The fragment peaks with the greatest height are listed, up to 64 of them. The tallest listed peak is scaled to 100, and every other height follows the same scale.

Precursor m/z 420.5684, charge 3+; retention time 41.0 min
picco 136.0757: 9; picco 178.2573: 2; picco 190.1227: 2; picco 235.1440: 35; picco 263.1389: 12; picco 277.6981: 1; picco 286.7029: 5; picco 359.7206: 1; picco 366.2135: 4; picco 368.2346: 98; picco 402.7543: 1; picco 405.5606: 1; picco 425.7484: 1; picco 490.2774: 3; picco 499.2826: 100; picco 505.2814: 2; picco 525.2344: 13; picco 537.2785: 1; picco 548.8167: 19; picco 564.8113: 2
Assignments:
m/z 368.2346: y5^2+
m/z 425.7484: y6^2+
m/z 499.2826: y7^2+
m/z 548.8167: y8^2+
m/z 366.2135: y8^3+
m/z 263.1389: b2
m/z 525.2344: b4
m/z 359.7206: y5-NH3^2+
m/z 490.2774: y7-H2O^2+
m/z 235.1440: a2
m/z 136.0757: imm(Y)
Shortlist:
1. YVFDKRLRY | very strong, 99%
PTMs: none
Mass error: +0.9 ppm
Share of listed intensity explained: 95%
Bond coverage: 4 of 8
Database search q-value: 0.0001
From protein: Chromodomain Y-like protein 2 (CDYL2, Q8N8U2)
Protein positions: 230-238
Observed mass: 1258.683 Da

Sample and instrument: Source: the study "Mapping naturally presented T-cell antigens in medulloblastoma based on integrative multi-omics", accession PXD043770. This sample is of Homo sapiens origin. Experimental condition: material: brain tumor tissue; clinical group: medulloblastoma; extract: HLA class I immunoprecipitation (W6/32). The peptides went into the measurement without being digested by a protease. The spectra come from Orbitrap Fusion Lumos, and fragmentation was by CID.